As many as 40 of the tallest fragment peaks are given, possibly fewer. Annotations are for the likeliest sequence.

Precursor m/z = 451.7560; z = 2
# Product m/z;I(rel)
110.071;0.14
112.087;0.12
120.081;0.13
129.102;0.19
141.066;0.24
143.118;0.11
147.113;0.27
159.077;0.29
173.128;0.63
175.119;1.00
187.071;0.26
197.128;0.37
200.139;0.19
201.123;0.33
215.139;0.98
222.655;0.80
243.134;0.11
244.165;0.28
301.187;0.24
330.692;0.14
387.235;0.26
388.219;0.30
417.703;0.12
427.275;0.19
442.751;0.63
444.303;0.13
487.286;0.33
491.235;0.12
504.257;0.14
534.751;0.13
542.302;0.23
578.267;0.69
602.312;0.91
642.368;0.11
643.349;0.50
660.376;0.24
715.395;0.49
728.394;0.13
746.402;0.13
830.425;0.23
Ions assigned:
y1 +R: 175.119
y3 +IR: 444.303
y5 +DT: 660.376
y5++: 330.692
b2 +LE: 243.134
b6: 728.394
y3-NH3: 427.275
y5-H2O: 642.368
y5-NH3: 643.349
a2: 215.139
precursor-H2O++: 442.751
imm(R-NH3): 112.087
Possible sequences:
1) LEDTIRR (low, 60%)
Observed mass: 901.497 Da

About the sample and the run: The sample originates from Bos taurus. Recorded for this sample: strain: Holstein; material: rumen epithelium. Digest: trypsin. The measurements used Q Exactive HF as the mass spectrometer and HCD for fragmentation.